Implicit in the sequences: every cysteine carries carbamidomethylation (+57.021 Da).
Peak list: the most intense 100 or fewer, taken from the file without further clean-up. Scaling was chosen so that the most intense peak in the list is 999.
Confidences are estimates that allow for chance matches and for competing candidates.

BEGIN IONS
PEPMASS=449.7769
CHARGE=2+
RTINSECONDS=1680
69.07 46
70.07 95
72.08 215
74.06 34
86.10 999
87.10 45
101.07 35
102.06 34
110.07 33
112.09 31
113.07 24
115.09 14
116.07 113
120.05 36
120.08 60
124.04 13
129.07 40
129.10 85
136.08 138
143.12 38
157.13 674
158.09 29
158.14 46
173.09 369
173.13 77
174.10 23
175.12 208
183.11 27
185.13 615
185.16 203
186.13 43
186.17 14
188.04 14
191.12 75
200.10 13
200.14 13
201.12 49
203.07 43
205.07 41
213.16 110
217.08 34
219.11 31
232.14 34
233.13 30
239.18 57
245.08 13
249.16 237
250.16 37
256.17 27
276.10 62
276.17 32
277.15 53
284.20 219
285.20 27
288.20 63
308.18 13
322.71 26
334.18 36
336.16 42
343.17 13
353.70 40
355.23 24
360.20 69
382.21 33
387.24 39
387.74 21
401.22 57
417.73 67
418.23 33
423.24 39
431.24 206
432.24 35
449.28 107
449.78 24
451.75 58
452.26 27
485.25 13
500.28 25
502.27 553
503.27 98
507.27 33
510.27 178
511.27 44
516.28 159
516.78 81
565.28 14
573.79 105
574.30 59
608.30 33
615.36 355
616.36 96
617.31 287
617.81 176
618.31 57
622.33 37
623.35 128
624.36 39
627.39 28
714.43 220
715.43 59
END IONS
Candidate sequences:
#1 AIVLAAQGR [99%]
Theoretical neutral mass: 897.5396 Da
Mass error: -0.4 ppm
Cleavages seen: 7 of 8
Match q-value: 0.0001
From protein: Short chain 3-hydroxyacyl-CoA dehydrogenase / enoyl-CoA hydratase (FRAAL5547, Q0RED0)
Protein positions: 52-60
Neutral mass: 897.539 Da
Order not fixed by the main ion series: A1-I2
Ions assigned: 72.08 Imm-V, 86.10 Imm-L/I, 87.10 Imm-L/I M+1, 101.07 Imm-Q, 112.09 Imm-R-NH3, 157.13 a2, 158.09 y1-NH3, 158.14 a2 M+1, 175.12 y1, 185.13 b2, 185.16 internal-IV-CO, 186.13 b2 M+1, 186.17 internal-IV-CO M+1, 200.10 internal-AQ, 213.16 internal-IV, 232.14 y2, 256.17 internal-LAA, 284.20 b3, 285.20 b3 M+1, 308.18 y6^2, 343.17 y3-NH3, 355.23 internal-VLAA, 360.20 y3, 431.24 y4, 432.24 y4 M+1, 449.78 parent^2, 485.25 y5-NH3, 502.27 y5, 503.27 y5 M+1, 615.36 y6, 616.36 y6 M+1, 714.43 y7, 715.43 y7 M+1

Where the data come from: The sample material stems from Frankia alni ACN14a. Sample conditions: strain: ACN14a. Proteolysis was carried out with trypsin. Instrument: Q Exactive.